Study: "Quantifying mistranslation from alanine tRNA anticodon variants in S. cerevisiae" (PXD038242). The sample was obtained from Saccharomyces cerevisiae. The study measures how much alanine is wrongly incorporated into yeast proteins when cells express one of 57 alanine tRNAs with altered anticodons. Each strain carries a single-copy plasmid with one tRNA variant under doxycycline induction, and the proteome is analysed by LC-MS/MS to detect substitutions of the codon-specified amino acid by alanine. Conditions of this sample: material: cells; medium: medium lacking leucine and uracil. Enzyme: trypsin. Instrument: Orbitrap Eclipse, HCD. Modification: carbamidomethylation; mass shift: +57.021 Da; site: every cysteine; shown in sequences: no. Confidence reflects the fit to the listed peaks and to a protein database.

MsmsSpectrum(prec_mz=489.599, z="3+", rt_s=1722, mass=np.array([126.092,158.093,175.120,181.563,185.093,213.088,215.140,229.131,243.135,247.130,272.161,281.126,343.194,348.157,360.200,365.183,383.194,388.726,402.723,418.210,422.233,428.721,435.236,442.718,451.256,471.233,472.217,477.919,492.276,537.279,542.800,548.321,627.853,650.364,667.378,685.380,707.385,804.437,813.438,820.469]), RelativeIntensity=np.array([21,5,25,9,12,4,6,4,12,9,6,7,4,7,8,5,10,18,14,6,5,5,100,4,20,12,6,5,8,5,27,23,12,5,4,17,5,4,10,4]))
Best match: DPK(+42.01)TK(+42.01)QHIPYR, probability 90%
Formula: C66H103N19O19
Monoisotopic mass: 1465.7678 Da
Backbone bonds with an ion: 9 of 10
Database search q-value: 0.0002
Annotated peaks: {"126.092": "immonium K(ac)-NH3", "158.093": "y(1)-NH3", "175.120": "y(1)", "185.093": "a(2)", "213.088": "b(2)", "272.161": "internal K(+42.01)T", "343.194": "y(5)^2", "365.183": "b(3)-H2O", "383.194": "b(3)", "418.210": "y(3)-NH3", "435.236": "y(3)", "451.256": "y(10)^3", "492.276": "y(7)^2", "537.279": "internal TK(+42.01)QH", "542.800": "y(8)^2", "548.321": "y(4)", "627.853": "y(9)^2", "667.378": "y(10)-H2O^2", "685.380": "y(5)", "804.437": "internal PK(+42.01)TK(+42.01)QH", "813.438": "y(6)"}